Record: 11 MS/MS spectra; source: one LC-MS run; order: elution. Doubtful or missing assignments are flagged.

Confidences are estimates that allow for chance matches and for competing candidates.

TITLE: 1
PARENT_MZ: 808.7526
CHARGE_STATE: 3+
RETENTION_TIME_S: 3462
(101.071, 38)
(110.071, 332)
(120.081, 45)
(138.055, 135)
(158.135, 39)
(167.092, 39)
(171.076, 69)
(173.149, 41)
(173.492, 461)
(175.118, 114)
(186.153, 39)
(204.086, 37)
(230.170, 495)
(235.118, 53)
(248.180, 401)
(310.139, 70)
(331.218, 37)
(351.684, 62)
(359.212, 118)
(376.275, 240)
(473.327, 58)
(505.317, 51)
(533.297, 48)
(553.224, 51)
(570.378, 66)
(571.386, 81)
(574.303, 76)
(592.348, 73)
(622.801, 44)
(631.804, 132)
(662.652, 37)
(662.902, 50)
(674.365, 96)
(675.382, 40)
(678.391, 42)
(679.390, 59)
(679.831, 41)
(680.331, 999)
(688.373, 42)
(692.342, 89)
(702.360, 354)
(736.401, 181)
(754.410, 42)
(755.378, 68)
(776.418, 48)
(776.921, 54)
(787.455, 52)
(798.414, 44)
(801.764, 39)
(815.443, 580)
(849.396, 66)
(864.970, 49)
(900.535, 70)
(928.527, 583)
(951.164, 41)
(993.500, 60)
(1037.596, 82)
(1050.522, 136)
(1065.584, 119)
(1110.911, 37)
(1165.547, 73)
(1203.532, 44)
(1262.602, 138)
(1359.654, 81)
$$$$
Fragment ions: 376.275 -> y1, 505.317 -> y2, 592.348 -> y3, 736.401 -> y5, 993.500 -> y8, 1050.522 -> y9, 1165.547 -> y10, 1262.602 -> y11, 631.804 -> y11^2+, 1359.654 -> y12, 680.331 -> y12^2+, 359.212 -> b1, 574.303 -> b3, 702.360 -> b4, 815.443 -> b5, 928.527 -> b6, 1065.584 -> b7, 533.297 -> b7^2+, 622.801 -> y11-H2O^2+, 798.414 -> b5-NH3, 331.218 -> a1, 674.365 -> a4, 900.535 -> a6, 1037.596 -> a7, 235.118 -> internal HP, 310.139 -> internal PPD, 553.224 -> internal PPDGGE, 101.071 -> Imm-Q, 110.071 -> Imm-H, 230.170 -> cleaved tag
Top hit: [TMT6plex]-ETNQLLHPPDGGEAGSSEK[TMT6plex] [0.99]
Modifications: a TMT 6/10/11-plex tag on the N-terminus and a TMT 6/10/11-plex tag on K19
Formula: C97[13C]8H168N26[15N]2O37
Calculated monoisotopic mass: 2423.2334 Da
Precursor mass error: +1.0 ppm
Intensity explained: 67%
Order not fixed by the main ion series: T2-N3, G12-A14, G15-S16

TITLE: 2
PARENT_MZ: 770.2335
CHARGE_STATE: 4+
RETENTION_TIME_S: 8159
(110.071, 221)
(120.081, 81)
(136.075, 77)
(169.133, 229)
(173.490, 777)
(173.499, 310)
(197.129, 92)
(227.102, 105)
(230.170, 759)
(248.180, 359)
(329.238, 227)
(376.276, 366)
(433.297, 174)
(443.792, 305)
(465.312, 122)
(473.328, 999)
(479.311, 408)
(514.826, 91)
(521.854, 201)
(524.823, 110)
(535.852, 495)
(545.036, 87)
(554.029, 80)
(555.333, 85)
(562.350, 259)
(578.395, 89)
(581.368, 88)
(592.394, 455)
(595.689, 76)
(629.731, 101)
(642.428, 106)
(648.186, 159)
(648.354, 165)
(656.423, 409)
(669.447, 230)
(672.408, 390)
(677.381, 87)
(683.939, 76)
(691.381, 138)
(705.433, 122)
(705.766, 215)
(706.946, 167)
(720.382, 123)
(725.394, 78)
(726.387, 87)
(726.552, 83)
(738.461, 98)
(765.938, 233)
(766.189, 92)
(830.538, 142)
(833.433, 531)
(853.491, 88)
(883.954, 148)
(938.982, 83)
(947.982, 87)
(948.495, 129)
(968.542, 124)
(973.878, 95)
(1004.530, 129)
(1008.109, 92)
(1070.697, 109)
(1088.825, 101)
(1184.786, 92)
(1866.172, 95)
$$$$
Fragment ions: 376.276 -> y1, 473.328 -> y2, 669.447 -> y4, 329.238 -> b1, 555.333 -> b3, 830.538 -> b9^2+, 554.029 -> b9^3+, 1008.109 -> b12^2+, 672.408 -> b12^3+, 705.433 -> b13^3+, 738.461 -> b14^3+, 230.170 -> cleaved tag, 705.766 -> b13^3+ M+1
Top hit: [TMT6plex]-VPEPPK[TMT6plex]K[TMT6plex]PVPEEVVPVPVPK[TMT6plex] [0.90]
Modifications: a TMT 6/10/11-plex tag on the N-terminus, a TMT 6/10/11-plex tag on K6, a TMT 6/10/11-plex tag on K7 and a TMT 6/10/11-plex tag on K20
Formula: C135[13C]16H249N27[15N]4O35
Calculated monoisotopic mass: 3076.9076 Da
Precursor mass error: -0.9 ppm
Intensity explained: 29%
Order not fixed by the main ion series: P2-E3, P4-V9, P10-E12, P15-V16, P17-V18

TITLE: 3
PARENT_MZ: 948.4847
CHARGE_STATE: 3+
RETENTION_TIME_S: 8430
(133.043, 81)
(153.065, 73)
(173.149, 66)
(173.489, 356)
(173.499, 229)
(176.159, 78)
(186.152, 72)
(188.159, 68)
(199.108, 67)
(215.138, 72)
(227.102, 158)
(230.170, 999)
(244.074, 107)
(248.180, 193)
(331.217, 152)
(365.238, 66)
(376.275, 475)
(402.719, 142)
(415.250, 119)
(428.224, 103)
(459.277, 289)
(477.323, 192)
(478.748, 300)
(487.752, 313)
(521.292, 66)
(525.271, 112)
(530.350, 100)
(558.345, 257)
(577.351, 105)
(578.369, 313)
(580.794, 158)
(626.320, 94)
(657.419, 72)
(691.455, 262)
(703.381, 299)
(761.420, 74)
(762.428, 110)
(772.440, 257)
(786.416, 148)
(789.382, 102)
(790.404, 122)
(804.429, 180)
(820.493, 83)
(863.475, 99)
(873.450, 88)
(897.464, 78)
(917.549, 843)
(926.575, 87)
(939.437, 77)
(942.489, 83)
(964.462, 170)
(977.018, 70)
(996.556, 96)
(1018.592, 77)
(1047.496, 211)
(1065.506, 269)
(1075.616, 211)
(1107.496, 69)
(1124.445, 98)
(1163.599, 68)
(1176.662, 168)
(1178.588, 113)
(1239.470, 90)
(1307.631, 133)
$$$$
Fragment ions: 376.275 -> y1, 477.323 -> y2, 578.369 -> y3, 691.455 -> y4, 820.493 -> y5, 917.549 -> y6, 459.277 -> y6^2+, 1018.592 -> y7, 1075.616 -> y8, 1176.662 -> y9, 703.381 -> b5, 804.429 -> b6, 964.462 -> b7, 1065.506 -> b8, 1178.588 -> b9, 1307.631 -> b10, 786.416 -> b6-H2O, 1047.496 -> b8-H2O, 942.489 -> precursor-H2O^3+, 199.108 -> internal TP, 215.138 -> internal TL, 227.102 -> internal PE, 133.043 -> Imm-C(cam), 230.170 -> cleaved tag
Top hit: [TMT6plex]-VTTGDTC[Carbamidomethyl]TLEC[Carbamidomethyl]TVTGTPELTTK[TMT6plex] [0.99]
Modifications: a TMT 6/10/11-plex tag on the N-terminus, carbamidomethylation on C7, carbamidomethylation on C11 and a TMT 6/10/11-plex tag on K22
Formula: C113[13C]8H205N27[15N]2O44S2
Calculated monoisotopic mass: 2842.4346 Da
Precursor mass error: -0.8 ppm
Intensity explained: 54%
Order not fixed by the main ion series: V1-D5, C11-V13

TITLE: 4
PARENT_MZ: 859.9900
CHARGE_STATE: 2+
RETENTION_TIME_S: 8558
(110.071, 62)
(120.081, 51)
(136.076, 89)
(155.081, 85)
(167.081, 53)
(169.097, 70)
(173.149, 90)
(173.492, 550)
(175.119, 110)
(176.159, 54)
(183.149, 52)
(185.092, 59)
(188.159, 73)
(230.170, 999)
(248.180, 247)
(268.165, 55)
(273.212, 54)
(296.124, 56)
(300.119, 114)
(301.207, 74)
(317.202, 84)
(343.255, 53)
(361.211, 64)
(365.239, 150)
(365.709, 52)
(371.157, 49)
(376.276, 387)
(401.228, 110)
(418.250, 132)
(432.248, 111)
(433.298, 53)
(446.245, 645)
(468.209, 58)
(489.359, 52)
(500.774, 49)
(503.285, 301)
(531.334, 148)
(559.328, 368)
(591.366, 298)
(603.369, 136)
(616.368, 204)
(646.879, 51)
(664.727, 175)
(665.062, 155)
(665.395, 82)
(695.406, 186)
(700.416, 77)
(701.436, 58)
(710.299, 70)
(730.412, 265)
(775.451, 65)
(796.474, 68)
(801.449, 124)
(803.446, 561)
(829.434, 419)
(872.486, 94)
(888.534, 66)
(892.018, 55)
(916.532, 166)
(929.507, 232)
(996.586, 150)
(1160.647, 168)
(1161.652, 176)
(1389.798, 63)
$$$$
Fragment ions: 376.276 -> y1, 591.366 -> y3, 1160.647 -> y8, 317.202 -> b1, 446.245 -> b2, 559.328 -> b3, 803.446 -> b5, 916.532 -> b6, 418.250 -> a2, 531.334 -> a3, 775.451 -> a5, 888.534 -> a6, 300.119 -> internal PDS, 120.081 -> Imm-F, 230.170 -> cleaved tag, 1161.652 -> y8 M+1
Top hit: [TMT6plex]-SELPFLPDSQK[TMT6plex] [0.99]
Modifications: a TMT 6/10/11-plex tag on the N-terminus and a TMT 6/10/11-plex tag on K11
Formula: C73[13C]8H129N15[15N]2O23
Calculated monoisotopic mass: 1717.9656 Da
Precursor mass error: -0.1 ppm
Intensity explained: 44%
Order not fixed by the main ion series: P4-F5, P7-D8, S9-Q10

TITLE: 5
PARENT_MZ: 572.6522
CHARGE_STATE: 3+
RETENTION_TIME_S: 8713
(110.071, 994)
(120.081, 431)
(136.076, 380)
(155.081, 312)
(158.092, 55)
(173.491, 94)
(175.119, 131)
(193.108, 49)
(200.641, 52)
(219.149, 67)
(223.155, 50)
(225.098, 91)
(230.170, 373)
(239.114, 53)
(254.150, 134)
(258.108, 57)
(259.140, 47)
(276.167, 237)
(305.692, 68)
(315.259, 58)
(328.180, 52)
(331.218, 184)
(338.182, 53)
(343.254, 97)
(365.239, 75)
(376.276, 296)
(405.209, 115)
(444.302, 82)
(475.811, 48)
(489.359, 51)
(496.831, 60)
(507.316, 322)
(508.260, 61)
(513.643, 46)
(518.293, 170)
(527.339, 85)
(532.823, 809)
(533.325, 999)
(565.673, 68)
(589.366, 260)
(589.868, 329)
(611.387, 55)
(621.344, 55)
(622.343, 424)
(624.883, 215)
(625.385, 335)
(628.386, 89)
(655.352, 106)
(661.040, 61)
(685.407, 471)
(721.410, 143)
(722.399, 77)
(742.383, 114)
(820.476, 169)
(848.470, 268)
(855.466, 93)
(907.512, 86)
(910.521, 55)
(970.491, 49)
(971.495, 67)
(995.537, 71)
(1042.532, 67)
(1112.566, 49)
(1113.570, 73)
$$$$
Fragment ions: 376.276 -> y1, 507.316 -> y2, 622.343 -> y3, 721.410 -> y4, 331.218 -> b1, 527.339 -> b3, 628.386 -> b4, 685.407 -> b5, 848.470 -> b6, 995.537 -> b7, 820.476 -> a6, 120.081 -> Imm-F, 136.076 -> Imm-Y, 230.170 -> cleaved tag
Top hit: [TMT6plex]-TPVTGYFVDMK[TMT6plex] [0.99]
Modifications: a TMT 6/10/11-plex tag on the N-terminus and a TMT 6/10/11-plex tag on K11
Formula: C74[13C]8H128N14[15N]2O21S
Calculated monoisotopic mass: 1714.9370 Da
Precursor mass error: -1.3 ppm
Intensity explained: 33%
Order not fixed by the main ion series: P2-V3

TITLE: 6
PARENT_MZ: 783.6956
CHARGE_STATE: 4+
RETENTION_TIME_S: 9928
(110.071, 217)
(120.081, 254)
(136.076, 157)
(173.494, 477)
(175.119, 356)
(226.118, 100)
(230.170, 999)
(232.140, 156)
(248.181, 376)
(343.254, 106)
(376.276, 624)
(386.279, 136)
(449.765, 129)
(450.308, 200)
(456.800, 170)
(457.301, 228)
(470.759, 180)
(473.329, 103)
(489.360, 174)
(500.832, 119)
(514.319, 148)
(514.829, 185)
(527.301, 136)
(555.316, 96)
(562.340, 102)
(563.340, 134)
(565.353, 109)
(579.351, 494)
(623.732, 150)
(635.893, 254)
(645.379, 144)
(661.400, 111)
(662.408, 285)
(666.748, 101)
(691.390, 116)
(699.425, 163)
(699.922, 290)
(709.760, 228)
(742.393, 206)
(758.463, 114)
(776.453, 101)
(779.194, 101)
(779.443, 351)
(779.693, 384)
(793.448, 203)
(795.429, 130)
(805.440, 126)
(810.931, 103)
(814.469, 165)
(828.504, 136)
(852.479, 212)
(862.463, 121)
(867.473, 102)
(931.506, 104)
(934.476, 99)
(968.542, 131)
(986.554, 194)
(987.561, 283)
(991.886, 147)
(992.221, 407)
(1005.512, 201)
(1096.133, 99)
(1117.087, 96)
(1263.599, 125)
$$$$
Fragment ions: 175.119 -> y1, 691.390 -> y6, 934.476 -> y8, 1005.512 -> y9, 1263.599 -> y11, 810.931 -> y12^2+, 867.473 -> y13^2+, 931.506 -> y14^2+, 1117.087 -> y17^2+, 386.279 -> b3^2+, 450.308 -> b4^2+, 514.829 -> b5^2+, 579.351 -> b6^2+, 635.893 -> b7^2+, 699.922 -> b8^2+, 623.732 -> b10^3+, 666.748 -> b11^3+, 709.760 -> b12^3+, 776.453 -> b14^3+, 814.469 -> b15^3+, 852.479 -> b16^3+, 986.554 -> b20^3+, 779.194 -> precursor-H2O^4+, 779.443 -> precursor-NH3^4+, 120.081 -> Imm-F, 230.170 -> cleaved tag, 779.693 -> precursor-NH3^4+ M+1
Top hit: [TMT6plex]-AK[TMT6plex]LQEEIQLK[TMT6plex]EEAENNLAAFR [0.99]
Modifications: a TMT 6/10/11-plex tag on the N-terminus, a TMT 6/10/11-plex tag on K2 and a TMT 6/10/11-plex tag on K10
Formula: C130[13C]12H234N33[15N]3O42
Calculated monoisotopic mass: 3130.7595 Da
Precursor mass error: -2.0 ppm
Intensity explained: 47%
Order not fixed by the main ion series: A1-L3, L17-F20

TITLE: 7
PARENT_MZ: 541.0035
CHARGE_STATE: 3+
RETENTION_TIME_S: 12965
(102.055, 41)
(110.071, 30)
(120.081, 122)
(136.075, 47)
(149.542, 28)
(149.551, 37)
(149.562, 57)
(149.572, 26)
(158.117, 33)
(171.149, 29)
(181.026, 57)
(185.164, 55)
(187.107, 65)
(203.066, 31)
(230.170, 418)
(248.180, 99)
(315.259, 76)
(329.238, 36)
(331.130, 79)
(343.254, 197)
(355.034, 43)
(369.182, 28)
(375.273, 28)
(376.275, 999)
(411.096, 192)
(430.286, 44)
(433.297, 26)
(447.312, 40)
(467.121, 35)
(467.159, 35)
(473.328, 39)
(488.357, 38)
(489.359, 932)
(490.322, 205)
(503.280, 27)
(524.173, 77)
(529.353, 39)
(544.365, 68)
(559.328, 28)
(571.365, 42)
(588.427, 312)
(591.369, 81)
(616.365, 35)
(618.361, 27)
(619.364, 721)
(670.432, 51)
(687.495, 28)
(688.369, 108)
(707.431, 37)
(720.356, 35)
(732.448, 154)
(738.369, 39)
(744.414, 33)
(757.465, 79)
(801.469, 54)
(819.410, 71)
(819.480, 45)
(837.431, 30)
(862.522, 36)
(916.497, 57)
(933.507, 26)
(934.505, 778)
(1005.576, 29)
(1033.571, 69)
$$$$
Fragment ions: 376.275 -> y1, 489.359 -> y2, 588.427 -> y3, 687.495 -> y4, 343.254 -> b1, 490.322 -> b2, 619.364 -> b3, 732.448 -> b4, 819.480 -> b5, 934.505 -> b6, 1033.571 -> b7, 801.469 -> b5-H2O, 916.497 -> b6-H2O, 315.259 -> a1, 591.369 -> a3, 1005.576 -> a7, 203.066 -> internal SD, 102.055 -> Imm-E, 120.081 -> Imm-F, 230.170 -> cleaved tag
Top hit: [TMT6plex]-LFEISDVVIK[TMT6plex] [0.99]
Modifications: a TMT 6/10/11-plex tag on the N-terminus and a TMT 6/10/11-plex tag on K10
Formula: C71[13C]8H131N13[15N]2O20
Calculated monoisotopic mass: 1619.9904 Da
Precursor mass error: -1.1 ppm
Intensity explained: 72%
Order not fixed by the main ion series: none

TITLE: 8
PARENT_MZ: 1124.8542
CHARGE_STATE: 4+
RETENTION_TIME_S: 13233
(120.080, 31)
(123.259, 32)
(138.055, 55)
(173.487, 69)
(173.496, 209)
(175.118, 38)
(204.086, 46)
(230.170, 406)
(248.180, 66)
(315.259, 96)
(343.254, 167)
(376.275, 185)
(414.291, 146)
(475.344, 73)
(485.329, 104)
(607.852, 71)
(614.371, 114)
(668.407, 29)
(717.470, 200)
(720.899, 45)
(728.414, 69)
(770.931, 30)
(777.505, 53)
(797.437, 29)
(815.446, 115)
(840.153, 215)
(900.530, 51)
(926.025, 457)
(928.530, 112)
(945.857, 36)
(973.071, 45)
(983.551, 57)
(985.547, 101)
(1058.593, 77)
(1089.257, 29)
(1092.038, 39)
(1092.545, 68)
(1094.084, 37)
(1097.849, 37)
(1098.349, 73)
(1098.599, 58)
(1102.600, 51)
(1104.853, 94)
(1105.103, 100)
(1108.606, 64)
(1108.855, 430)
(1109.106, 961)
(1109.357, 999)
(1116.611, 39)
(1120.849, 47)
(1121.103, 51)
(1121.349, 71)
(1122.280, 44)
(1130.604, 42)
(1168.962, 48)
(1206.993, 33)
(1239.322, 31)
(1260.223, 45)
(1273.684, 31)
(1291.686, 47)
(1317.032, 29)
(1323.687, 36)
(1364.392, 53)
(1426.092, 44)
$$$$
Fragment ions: 376.275 -> y1, 475.344 -> y2, 717.470 -> y4, 1058.593 -> y7, 607.852 -> y8^2+, 720.899 -> y10^2+, 926.025 -> y14^2+, 840.153 -> y20^3+, 945.857 -> y23^3+, 1122.280 -> y28^3+, 343.254 -> b1, 414.291 -> b2, 485.329 -> b3, 614.371 -> b4, 728.414 -> b5, 815.446 -> b6, 928.530 -> b7, 985.547 -> b8, 1323.687 -> b23^2+, 797.437 -> b6-H2O, 315.259 -> a1, 900.530 -> a7, 1108.855 -> precursor-CH4SO^4+, 120.080 -> Imm-F, 230.170 -> cleaved tag, 1109.106 -> precursor-CH4SO^4+ M+1, 1109.357 -> precursor-CH4SO^4+ M+2
Top hit: [TMT6plex]-IAAENSIGM[Oxidation]GPFVETTDALVIRDPITVPERPEDLEVK[TMT6plex] [0.99]
Modifications: a TMT 6/10/11-plex tag on the N-terminus, oxidation on M9 and a TMT 6/10/11-plex tag on K37
Formula: C193[13C]8H329N47[15N]2O64S
Calculated monoisotopic mass: 4495.3926 Da
Precursor mass error: -1.1 ppm
Intensity explained: 73%
Order not fixed by the main ion series: G10-E14, T15-D17, A18-D23, P24-V27, P28-E29, P31-D33, L34-E35

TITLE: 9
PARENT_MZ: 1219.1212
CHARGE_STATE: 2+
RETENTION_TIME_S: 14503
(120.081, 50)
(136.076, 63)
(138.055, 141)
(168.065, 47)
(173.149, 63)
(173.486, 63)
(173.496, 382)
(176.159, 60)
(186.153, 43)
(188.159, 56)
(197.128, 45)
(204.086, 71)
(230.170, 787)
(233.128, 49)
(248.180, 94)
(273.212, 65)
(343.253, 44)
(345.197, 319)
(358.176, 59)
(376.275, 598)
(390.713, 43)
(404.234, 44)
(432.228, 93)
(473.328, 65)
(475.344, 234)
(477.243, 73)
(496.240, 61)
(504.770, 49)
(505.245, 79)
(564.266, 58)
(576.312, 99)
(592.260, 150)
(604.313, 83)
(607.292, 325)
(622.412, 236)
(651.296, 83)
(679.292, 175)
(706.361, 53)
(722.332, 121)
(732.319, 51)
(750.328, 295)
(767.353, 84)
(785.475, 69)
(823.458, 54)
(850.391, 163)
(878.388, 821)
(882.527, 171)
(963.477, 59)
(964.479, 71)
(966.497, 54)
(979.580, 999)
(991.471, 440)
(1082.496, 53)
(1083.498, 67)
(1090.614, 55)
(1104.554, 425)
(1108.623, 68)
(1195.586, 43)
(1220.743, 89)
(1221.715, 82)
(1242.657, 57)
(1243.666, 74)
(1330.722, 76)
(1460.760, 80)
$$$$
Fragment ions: 1242.657 -> y12, 345.197 -> b1, 607.292 -> b3, 706.361 -> b4, 1082.496 -> b8, 1195.586 -> b9, 964.479 -> y19-H2O^2+, 120.081 -> Imm-F, 230.170 -> cleaved tag, 1083.498 -> b8 M+1, 1243.666 -> y12 M+1
Top hit: [TMT6plex]-DFDVGDGFIPVC[Carbamidomethyl]SLGVAQVGR [0.90]
Modifications: a TMT 6/10/11-plex tag on the N-terminus and carbamidomethylation on C12
Formula: C105[13C]4H170N27[15N]O33S
Calculated monoisotopic mass: 2436.2310 Da
Precursor mass error: -1.3 ppm
Intensity explained: 20%
Order not fixed by the main ion series: F2-D3, G5-F8, P10-R21
Another precursor seems to contribute: [TMT6plex]-DSC[Carbamidomethyl]SAQILILEPPYFVK[TMT6plex] (2+, m/z 1219.67): 376.275 -> y1, 432.228 -> b2, 475.344 -> y2, 592.260 -> b3, 622.412 -> y3, 679.292 -> b4, 750.328 -> b5, 785.475 -> y4, 878.388 -> b6, 882.527 -> y5, 979.580 -> y6, 991.471 -> b7, 1104.554 -> b8, 1108.623 -> y7, 1221.715 -> y8, 1330.722 -> b10

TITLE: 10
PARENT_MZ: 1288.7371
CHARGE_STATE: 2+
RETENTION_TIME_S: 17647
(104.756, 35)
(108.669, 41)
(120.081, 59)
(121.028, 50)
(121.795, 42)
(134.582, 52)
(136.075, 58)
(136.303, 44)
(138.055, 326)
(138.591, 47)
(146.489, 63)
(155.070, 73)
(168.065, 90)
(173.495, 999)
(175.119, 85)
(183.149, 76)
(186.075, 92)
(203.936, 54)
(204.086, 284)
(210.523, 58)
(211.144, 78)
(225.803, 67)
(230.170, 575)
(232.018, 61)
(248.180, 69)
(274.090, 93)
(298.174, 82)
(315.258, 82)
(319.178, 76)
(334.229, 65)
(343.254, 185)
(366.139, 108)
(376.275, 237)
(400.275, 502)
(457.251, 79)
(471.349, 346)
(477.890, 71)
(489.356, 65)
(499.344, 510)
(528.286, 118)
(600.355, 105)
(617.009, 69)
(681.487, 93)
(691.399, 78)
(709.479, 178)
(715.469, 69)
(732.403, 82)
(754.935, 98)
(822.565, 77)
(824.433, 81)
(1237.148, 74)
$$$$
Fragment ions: 175.119 -> y1, 457.251 -> y5, 528.286 -> y6, 343.254 -> b1, 400.275 -> b2, 499.344 -> b3, 709.479 -> b5, 822.565 -> b6, 315.258 -> a1, 471.349 -> a3, 681.487 -> a5, 298.174 -> internal PLS, 136.075 -> Imm-Y, 230.170 -> cleaved tag
Top hit: [TMT6plex]-LGVPLLPLSPEVYLGAAEAPGAGR [0.90]
Modifications: a TMT 6/10/11-plex tag on the N-terminus
Formula: C116[13C]4H195N28[15N]O33
Calculated monoisotopic mass: 2575.4577 Da
Precursor mass error: +0.8 ppm
Intensity explained: 42%
Order not fixed by the main ion series: P4-L5, P7-E18, P20-G23

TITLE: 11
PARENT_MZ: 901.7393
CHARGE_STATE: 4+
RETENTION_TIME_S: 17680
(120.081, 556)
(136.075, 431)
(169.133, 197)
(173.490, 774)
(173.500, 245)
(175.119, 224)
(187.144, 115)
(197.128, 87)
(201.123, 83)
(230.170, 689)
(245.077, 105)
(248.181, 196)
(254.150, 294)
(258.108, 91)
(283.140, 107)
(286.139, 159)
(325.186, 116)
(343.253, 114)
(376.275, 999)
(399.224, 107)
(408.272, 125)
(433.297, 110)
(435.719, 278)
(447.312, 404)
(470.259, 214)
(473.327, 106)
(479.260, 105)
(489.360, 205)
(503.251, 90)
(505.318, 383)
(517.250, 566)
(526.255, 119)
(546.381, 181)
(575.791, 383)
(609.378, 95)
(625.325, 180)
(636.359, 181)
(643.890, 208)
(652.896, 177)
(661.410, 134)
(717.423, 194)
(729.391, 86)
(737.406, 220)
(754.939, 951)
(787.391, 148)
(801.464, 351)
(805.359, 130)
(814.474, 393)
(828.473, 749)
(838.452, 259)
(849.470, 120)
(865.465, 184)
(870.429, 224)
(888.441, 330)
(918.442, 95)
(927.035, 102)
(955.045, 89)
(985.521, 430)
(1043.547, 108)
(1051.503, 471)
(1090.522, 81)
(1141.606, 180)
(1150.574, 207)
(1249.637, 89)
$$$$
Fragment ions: 376.275 -> y1, 447.312 -> y2, 546.381 -> y3, 661.410 -> y4, 849.470 -> y6, 1150.574 -> y20^2+, 408.272 -> b3^2+, 609.378 -> b7^2+, 652.896 -> b8^2+, 754.939 -> b10^2+, 828.473 -> b11^2+, 955.045 -> b14^2+, 643.890 -> b8-H2O^2+, 717.423 -> b9-H2O^2+, 254.150 -> internal PVG, 286.139 -> internal EVG, 325.186 -> internal PVGA, 120.081 -> Imm-F, 230.170 -> cleaved tag
Top hit: [TMT6plex]-K[TMT6plex]LDSLTTSFGFPVGAATLM[Oxidation]DEVGMDVAK[TMT6plex] [0.55]; or [TMT6plex]-K[TMT6plex]LDSLTTSFGFPVGAATLMDEVGM[Oxidation]DVAK[TMT6plex] [0.35]

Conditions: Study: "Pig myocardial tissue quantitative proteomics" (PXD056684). Taxon: Sus scrofa domesticus. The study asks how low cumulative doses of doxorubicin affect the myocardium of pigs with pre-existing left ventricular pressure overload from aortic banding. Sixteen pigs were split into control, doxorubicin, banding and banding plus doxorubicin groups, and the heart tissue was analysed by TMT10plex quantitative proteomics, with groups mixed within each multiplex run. Experimental condition: strain: Large White; material: myocardial tissue. Proteins were cut into peptides with trypsin. Instrument used: Orbitrap Fusion. Fragmentation used: HCD.